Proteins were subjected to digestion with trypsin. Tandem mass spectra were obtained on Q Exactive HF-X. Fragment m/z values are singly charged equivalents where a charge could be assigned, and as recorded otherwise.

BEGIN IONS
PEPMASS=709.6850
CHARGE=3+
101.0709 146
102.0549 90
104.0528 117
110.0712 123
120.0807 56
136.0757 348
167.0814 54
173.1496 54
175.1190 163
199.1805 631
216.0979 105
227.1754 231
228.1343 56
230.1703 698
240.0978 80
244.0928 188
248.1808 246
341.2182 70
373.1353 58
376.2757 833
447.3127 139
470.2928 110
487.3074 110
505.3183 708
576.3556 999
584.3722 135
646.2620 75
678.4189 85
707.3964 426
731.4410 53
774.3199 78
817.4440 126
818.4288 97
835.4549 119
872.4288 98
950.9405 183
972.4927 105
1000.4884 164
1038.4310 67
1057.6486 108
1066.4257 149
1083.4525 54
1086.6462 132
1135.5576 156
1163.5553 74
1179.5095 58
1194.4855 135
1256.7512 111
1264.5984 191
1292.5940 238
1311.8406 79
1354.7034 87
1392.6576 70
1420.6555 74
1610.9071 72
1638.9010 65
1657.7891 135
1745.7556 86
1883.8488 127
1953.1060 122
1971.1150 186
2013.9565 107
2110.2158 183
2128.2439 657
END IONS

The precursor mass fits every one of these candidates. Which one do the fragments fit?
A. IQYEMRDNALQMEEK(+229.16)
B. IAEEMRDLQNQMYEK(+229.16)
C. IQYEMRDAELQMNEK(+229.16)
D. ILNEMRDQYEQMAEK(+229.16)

ILNEMRDQYEQMAEK(+229.16) (D).

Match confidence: 99%
Interpreted peaks: 376.2757 y(1), 505.3183 y(2), 576.3556 y(3), 707.3964 y(4), 835.4549 y(5), 1657.7891 y(11), 950.9405 y(13)^2, 2013.9565 y(14), 227.1754 b(2), 341.2182 b(3), 872.4288 b(7), 1000.4884 b(8), 1163.5553 b(9), 1292.5940 b(10), 1420.6555 b(11), 487.3074 y(2)-H2O, 817.4440 y(5)-H2O, 818.4288 y(5)-NH3, 1883.8488 y(13)-NH3, 199.1805 a(2), 972.4927 a(8), 1135.5576 a(9), 1264.5984 a(10), 1392.6576 a(11), 216.0979 int(NE-CO), 228.1343 int(LN), 244.0928 int(NE), 101.0709 imm. Q, 102.0549 imm. E, 104.0528 imm. M, 136.0757 imm. Y, 230.1703 whole tag